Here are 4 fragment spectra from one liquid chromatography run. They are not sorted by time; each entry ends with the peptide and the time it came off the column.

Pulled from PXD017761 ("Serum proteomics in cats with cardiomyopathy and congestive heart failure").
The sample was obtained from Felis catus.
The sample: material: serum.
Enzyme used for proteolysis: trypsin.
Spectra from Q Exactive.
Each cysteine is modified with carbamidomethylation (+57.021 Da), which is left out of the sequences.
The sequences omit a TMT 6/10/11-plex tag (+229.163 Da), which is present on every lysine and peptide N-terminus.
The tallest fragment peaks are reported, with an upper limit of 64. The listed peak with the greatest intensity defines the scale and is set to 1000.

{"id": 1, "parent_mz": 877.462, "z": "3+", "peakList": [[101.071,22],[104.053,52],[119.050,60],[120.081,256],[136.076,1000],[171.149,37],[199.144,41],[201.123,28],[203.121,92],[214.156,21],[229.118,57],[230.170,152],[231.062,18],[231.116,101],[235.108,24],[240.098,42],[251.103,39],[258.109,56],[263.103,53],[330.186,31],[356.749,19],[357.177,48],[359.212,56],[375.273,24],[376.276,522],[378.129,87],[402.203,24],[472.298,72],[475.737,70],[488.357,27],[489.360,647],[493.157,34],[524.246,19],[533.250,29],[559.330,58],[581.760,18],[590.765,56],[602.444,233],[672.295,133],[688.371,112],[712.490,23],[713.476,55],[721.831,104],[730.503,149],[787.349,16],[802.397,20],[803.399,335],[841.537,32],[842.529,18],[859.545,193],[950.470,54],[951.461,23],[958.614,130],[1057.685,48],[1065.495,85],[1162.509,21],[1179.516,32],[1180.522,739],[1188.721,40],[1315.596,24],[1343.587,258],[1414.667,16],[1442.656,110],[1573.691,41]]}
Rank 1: ELSEDFDDYVMVVEQIIK 0.99
Annotation: 136.076 [immonium Y] | 1180.522 [b8] | 489.360 [y2] | 376.276 [y1] | 803.399 [b5] | 1343.587 [b9] | 120.081 [immonium F] | 602.444 [y3] | 859.545 [y5] | 230.170 [whole tag] | 730.503 [y4] | 958.614 [y6] | 688.371 [b4] | 1442.656 [b10] | 231.116 [int(VM)] | 203.121 [int(VM-CO)] | 378.129 [int(DFD)] | 1065.495 [b7] | 472.298 [b2] | 559.330 [b3] | 229.118 [int(VE)] | 359.212 [b1] | 258.109 [int(EQ)] | 713.476 [y4-NH3] | 950.470 [b6] | 263.103 [int(DF)] | 104.053 [immonium M] | 357.177 [int(VEQ)] | 1057.685 [y7] | 240.098 [int(EQ-H2O)] | 199.144 [int(VV)] | 1573.691 [b11] | 1188.721 [y8] | 171.149 [int(VV-CO)] | 493.157 [int(DFDD)] | 841.537 [y5-H2O] | 330.186 [int(VMV)] | 201.123 [int(LS)] | 1315.596 [a9] | 235.108 [int(DF-CO)] | 712.490 [y4-H2O] | 101.071 [immonium Q] | 1162.509 [b8-H2O] | 231.062 [int(DD)] | 1414.667 [a10]
RT: 122.0 min

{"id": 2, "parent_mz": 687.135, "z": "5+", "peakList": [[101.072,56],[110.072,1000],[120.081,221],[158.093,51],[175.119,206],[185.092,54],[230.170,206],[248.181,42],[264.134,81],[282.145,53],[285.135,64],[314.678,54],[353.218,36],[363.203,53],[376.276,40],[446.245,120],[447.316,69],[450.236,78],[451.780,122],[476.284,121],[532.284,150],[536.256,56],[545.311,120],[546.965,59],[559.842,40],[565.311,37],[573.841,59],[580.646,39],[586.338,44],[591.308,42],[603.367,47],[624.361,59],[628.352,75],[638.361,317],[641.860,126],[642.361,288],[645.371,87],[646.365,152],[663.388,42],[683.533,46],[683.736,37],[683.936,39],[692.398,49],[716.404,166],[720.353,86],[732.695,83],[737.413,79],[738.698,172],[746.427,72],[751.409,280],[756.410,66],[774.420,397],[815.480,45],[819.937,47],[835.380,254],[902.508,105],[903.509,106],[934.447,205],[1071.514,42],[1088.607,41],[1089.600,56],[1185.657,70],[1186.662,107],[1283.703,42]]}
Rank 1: WEKPFEPEHTTEEDFHVDEDTTVR 0.99
Annotation: 110.072 [immonium H] | 638.361 [b6++] | 751.409 [b8++] | 835.380 [y7] | 120.081 [immonium F] | 230.170 [whole tag] | 175.119 [y1] | 934.447 [y8] | 738.698 [b14+++] | 451.780 [b3++] | 476.284 [y4] | 720.353 [y6] | 285.135 [int(FH)] | 546.965 [b9+++] | 573.841 [b5++] | 536.256 [y9++] | 158.093 [y1-NH3] | 819.937 [b9++] | 683.533 [parent-H2O^5] | 1071.514 [y9] | 591.308 [y5] | 683.936 [parent-NH3^5 M+1] | 580.646 [b10+++] | 683.736 [parent-NH3^5]
RT: 70.2 min

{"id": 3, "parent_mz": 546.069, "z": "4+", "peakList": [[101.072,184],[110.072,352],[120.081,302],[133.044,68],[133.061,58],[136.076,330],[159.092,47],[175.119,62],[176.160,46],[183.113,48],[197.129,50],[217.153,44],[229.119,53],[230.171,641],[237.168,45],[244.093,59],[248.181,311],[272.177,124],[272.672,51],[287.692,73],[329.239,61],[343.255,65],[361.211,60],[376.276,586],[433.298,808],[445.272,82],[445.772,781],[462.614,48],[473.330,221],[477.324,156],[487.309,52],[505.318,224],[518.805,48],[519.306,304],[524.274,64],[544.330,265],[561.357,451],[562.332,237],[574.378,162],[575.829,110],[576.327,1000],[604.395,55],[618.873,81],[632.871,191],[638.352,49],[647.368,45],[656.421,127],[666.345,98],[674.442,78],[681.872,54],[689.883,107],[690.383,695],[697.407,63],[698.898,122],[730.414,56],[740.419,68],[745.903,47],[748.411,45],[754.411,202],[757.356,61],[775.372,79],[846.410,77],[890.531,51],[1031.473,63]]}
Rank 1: KTSDFNLDQLQGK 0.99
Annotation: 576.327 [b6++] | 433.298 [y2] | 445.772 [b4++] | 690.383 [b8++] | 230.171 [whole tag] | 376.276 [y1] | 561.357 [y3] | 519.306 [b5++] | 120.081 [immonium F] | 544.330 [y3-NH3] | 754.411 [b9++] | 632.871 [b7++] | 101.072 [immonium Q] | 674.442 [y4] | 244.093 [int(DQ)] | 681.872 [b8-NH3++] | 229.119 [int(LD)] | 890.531 [b4] | 272.672 [y3-NH3++] | 745.903 [b9-NH3++] | 217.153 [y2++]
RT: 70.8 min

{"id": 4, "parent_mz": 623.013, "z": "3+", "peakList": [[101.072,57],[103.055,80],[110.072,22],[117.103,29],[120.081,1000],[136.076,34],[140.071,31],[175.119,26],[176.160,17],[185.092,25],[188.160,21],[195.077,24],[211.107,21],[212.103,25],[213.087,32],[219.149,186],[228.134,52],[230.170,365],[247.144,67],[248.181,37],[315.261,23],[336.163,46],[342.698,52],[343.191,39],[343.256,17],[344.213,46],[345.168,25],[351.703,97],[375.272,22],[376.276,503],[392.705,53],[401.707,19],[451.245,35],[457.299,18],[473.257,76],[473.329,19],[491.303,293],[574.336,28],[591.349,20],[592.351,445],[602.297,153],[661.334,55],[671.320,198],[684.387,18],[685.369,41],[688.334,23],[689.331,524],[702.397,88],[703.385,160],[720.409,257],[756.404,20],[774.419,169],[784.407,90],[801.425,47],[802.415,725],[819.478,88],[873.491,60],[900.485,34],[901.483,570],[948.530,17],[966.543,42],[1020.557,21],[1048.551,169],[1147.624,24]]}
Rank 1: NEESLVFVQTDK 0.99
Annotation: 120.081 [immonium F] | 802.415 [b5] | 901.483 [b6] | 689.331 [b4] | 376.276 [y1] | 592.351 [y3] | 230.170 [whole tag] | 491.303 [y2] | 720.409 [y4] | 671.320 [b4-H2O] | 219.149 [int(VF-CO)] | 774.419 [a5] | 1048.551 [b7] | 703.385 [y4-NH3] | 602.297 [b3] | 351.703 [y4-H2O++] | 784.407 [b5-H2O] | 702.397 [y4-H2O] | 819.478 [y5] | 473.257 [b2] | 247.144 [int(VF)] | 873.491 [a6] | 101.072 [immonium Q] | 661.334 [a4] | 228.134 [int(VQ)] | 344.213 [b1] | 966.543 [y6] | 574.336 [y3-H2O] | 1147.624 [b8] | 1020.557 [a7] | 948.530 [y6-H2O]
RT: 76.0 min